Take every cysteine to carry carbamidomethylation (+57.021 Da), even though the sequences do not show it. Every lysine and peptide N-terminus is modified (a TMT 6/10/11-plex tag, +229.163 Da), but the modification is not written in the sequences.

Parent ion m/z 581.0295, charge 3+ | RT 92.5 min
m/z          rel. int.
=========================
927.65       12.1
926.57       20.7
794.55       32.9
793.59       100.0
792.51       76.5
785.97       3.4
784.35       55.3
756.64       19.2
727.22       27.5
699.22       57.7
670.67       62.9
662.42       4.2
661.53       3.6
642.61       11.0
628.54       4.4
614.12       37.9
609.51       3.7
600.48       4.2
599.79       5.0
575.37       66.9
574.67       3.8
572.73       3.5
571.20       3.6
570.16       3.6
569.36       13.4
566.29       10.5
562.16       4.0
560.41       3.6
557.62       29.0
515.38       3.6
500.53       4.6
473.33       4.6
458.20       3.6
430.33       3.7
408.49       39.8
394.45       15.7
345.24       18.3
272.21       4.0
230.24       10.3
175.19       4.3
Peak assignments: {"175.19": "y1", "515.38": "y4", "628.54": "y5", "926.57": "y8", "642.61": "y9^2", "699.22": "y10^2", "345.24": "b1", "458.20": "b2", "408.49": "b3^2", "500.53": "b5^2", "557.62": "b6^2", "614.12": "b7^2", "670.67": "b8^2", "727.22": "b9^2", "784.35": "b10^2", "272.21": "y2-NH3", "661.53": "b8-H2O^2", "430.33": "a2", "575.37": "p-H2O^3", "927.65": "y8 M+1"}
What it could be:
1. DLKPSNLLLNR, probability 99%
Modified residues: only the fixed ones | Theoretical neutral mass: 1740.0663 Da | Mass error: +0.2 ppm | Share of listed intensity explained: 59% | Backbone bonds with an ion: 9 of 10 | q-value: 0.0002

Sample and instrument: This sample is of Paratrimastix pyriformis origin. Digestion was done with trypsin. Spectra were recorded on Orbitrap Fusion using CID fragmentation. Fragment masses are of low resolution, good to about 0.5 m/z.